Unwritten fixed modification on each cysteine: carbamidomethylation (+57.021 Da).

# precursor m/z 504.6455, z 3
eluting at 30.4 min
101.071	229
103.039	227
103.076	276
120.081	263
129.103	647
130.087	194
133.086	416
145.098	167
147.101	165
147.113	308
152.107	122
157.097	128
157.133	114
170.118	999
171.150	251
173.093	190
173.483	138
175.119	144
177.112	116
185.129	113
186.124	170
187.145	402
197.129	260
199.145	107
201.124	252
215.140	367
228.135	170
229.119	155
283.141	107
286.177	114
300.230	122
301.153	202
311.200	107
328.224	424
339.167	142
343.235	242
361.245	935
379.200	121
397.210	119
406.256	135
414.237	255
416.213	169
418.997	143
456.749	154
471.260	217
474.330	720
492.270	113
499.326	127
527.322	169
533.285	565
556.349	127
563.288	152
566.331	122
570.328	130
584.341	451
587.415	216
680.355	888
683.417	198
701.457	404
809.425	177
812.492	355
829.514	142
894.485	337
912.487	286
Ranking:
  GKDLIGVQNLLK(+86.04)K (confidence 0.90)
Elemental formula: C68H122N18O20
Share of listed intensity explained: 39%
From protein: Spectrin alpha chain, non-erythrocytic 1 (Sptan1, P16546)
Taxon: Mus musculus
Observed mass: 1510.915 Da
Stretches of unproven order: G1-K2
Marked peaks: 101.071 is immonium Q, 129.103 is y1-H2O, 130.087 is y1-NH3, 147.113 is y1, 186.124 is b2, 283.141 is b3-H2O, 301.153 is b3, 343.235 is y2-H2O, 361.245 is y2, 397.210 is b4-NH3, 414.237 is b4, 474.330 is y3, 499.326 is a5, 527.322 is b5, 556.349 is a6, 566.331 is b6-H2O, 584.341 is b6, 587.415 is y4, 683.417 is b7, 701.457 is y5, 812.492 is y6-NH3, 829.514 is y6

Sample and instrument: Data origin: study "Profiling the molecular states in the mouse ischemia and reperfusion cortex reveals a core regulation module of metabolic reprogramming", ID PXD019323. Taxonomy: Mus musculus. Enzyme: trypsin. Mass spectrometer Q Exactive Plus, fragmentation HCD.